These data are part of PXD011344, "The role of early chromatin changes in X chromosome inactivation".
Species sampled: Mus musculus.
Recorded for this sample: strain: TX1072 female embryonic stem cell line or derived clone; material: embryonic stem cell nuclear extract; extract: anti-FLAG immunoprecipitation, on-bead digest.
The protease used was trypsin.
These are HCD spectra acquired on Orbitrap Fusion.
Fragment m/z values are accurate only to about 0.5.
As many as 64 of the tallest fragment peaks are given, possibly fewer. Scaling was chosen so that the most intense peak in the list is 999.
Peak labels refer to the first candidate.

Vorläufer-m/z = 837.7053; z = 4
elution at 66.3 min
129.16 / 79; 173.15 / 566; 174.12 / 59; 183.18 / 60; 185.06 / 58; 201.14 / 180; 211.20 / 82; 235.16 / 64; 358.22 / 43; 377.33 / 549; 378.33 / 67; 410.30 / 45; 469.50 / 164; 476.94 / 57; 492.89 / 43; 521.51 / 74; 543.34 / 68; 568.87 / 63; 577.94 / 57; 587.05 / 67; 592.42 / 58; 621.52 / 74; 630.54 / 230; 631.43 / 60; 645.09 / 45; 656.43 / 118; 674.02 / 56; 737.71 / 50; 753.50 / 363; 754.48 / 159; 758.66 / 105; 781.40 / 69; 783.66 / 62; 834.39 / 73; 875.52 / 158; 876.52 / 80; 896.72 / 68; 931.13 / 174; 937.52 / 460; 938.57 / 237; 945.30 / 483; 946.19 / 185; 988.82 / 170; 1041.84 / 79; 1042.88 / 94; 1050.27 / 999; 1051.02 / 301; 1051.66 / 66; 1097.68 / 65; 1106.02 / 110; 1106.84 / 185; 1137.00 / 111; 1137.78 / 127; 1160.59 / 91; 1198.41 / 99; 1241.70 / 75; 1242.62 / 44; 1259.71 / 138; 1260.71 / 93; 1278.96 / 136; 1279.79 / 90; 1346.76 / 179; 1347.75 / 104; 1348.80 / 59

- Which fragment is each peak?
  m/z 656.43: y6
m/z 753.50: y7 +P
m/z 377.33: y7²⁺
m/z 937.52: y9 +PS
m/z 469.50: y9²⁺
m/z 1346.76: y13
m/z 674.02: y13²⁺
m/z 781.40: y15²⁺ +SK
m/z 896.72: y17²⁺ +TE
m/z 945.30: y18²⁺ +P
m/z 988.82: y19²⁺ +S
m/z 1137.00: y22²⁺ +PSL
m/z 758.66: y22³⁺
m/z 1278.96: y25²⁺ +PSV
m/z 201.14: b2 +TV
m/z 587.05: b11²⁺
m/z 1259.71: b12 +S
m/z 1050.27: b20²⁺
m/z 1160.59: y11-H2O
m/z 183.18: b2-H2O
m/z 1241.70: b12-H2O
m/z 173.15: a2
m/z 630.54: b12²⁺ or y18³⁺
m/z 754.48: y7 isotope
m/z 938.57: y9 isotope
m/z 1242.62: b12-H2O isotope
m/z 1260.71: b12 isotope
m/z 1347.75: y13 isotope

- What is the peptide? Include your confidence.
  TVPLFPHPSVPSLSPTESKPALQPSPPTSPVR
Match confidence: high
Next best: none found

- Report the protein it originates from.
  Pleckstrin homology domain-containing family A member 7 (Plekha7, Q3UIL6), residues 840 to 871.

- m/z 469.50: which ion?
  At m/z 469.50 the ion is y9²⁺, which denotes the last 9 residues (PSPPTSPVR), charge 2+.

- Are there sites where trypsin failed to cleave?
  No missed cleavages.

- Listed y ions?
  y6, y7, y9, y13, y15, y17, y18, y19, y22 and y25.